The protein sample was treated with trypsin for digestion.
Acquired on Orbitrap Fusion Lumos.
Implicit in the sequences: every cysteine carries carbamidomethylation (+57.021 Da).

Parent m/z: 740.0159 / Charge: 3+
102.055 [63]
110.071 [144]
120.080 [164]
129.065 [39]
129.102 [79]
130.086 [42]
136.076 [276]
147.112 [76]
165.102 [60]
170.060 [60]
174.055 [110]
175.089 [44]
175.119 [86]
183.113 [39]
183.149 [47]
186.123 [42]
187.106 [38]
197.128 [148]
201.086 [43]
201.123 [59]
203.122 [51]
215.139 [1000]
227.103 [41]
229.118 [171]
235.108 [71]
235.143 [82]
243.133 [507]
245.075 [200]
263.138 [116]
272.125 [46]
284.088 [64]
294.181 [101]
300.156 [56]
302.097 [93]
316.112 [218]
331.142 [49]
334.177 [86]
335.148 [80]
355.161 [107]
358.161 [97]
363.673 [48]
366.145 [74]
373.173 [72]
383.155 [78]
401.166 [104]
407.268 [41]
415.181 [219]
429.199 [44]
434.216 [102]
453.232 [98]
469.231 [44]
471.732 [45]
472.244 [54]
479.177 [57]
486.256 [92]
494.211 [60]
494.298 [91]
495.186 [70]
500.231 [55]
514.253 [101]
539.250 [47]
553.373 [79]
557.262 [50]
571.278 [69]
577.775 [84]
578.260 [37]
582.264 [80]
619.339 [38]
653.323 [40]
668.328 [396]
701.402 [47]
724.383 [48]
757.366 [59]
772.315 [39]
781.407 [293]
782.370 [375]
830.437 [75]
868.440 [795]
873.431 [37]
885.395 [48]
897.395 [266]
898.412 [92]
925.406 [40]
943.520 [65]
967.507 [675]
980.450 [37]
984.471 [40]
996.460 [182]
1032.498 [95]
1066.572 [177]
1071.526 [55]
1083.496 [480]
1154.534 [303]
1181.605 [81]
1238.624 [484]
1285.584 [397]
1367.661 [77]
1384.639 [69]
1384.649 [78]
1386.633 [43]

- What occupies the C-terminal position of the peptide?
  Arginine, R.

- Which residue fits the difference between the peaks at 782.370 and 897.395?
  gap=115.025; residue=aspartate (D); residue mass=115.027

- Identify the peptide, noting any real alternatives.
  EILDEAYVMASVDNPHVCR, high

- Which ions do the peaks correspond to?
  a1 (102.055), imm H (110.071), imm Y (136.076), y1 (175.119), a2 (215.139), b2 (243.133), int DEA (316.112), int AYV (334.177), y2 (335.148), int LDE (358.161), int ASVD (373.173), int LDEA (429.199), y3 (434.216), b4-H2O (453.232), int DEAY (479.177), y4 (571.278), y10++ (577.775), y5 (668.328), y6 (782.370), y7 (897.395), y8 (996.460), y9 (1083.496), y10 (1154.534), y11 (1285.584), y12 (1384.649)

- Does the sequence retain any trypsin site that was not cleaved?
  Missed cleavages: none.

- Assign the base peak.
  m/z: 215.139 | Ion: a2 | Description: the first 2 residues (EI), charge 1+, minus CO

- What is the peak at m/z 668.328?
  For m/z 668.328, the assignment is y5: the last 5 residues (PHVCR), charge 1+.

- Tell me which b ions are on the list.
  b2.